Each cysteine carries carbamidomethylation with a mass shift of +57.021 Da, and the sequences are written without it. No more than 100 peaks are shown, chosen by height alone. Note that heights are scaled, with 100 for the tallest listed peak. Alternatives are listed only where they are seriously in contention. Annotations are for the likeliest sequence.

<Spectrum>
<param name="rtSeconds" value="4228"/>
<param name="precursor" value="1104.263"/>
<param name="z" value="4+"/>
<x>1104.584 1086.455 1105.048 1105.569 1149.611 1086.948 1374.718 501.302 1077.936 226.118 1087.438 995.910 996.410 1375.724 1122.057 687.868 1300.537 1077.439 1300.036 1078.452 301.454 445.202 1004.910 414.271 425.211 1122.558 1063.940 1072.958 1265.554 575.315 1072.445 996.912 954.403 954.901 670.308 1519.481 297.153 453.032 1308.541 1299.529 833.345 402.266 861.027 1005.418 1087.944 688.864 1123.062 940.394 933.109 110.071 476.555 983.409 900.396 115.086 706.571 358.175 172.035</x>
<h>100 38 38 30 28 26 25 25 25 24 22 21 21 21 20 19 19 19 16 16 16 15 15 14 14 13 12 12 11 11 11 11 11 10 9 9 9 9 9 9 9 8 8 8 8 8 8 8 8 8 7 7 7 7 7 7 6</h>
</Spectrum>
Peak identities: 414.271 = y4, 501.302 = y5 +S, 1149.611 = y11, 575.315 = y11++, 1374.718 = y13 +PQ, 687.868 = y13++, 1122.057 = y21++, 900.396 = b8, 833.345 = b15++, 954.403 = b17++ +NQ, 1004.910 = b18++ +T, 1086.455 = b19++ +Y, 1308.541 = b23++, 995.910 = b18-H2O++, 1077.439 = b19-H2O++, 1299.529 = b23-H2O++, 1300.036 = b23-NH3++, 226.118 = int PQ, 297.153 = int PQA, 358.175 = int YPP, 425.211 = int PQAQ, 445.202 = int PPYS, 110.071 = imm H, 954.901 = b17++ isotope, 996.410 = b18-H2O++ isotope, 996.912 = b18-H2O++ 2nd isotope, 1005.418 = b18++ isotope, 1077.936 = b19-H2O++ isotope, 1086.948 = b19++ isotope, 1122.558 = y21++ isotope, 1123.062 = y21++ 2nd isotope, 1300.537 = b23-NH3++ isotope, 1375.724 = y13 isotope
Rank 1: SSEPVREDSSGMHHENQTYPPYSPQAQPQPVHSIDSPGLK
Conf.: 0.90
Other contenders: none
Mods: none
Formula: C189H285N55O66S
Matched intensity: 59%
Cleavages seen: 10 of 39
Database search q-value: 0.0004
Precursor neutral mass: 4413.023 Da
Residues the ladder does not order: S1-D8, S9-E15, N16-Q17, P20-S23, P24-Q27, P28-Q29, P30-D35, P37-K40

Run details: Sampled organism(s): Sus scrofa domesticus. The sample was digested using trypsin. Instrument used: Q Exactive HF. Fragmentation used: HCD.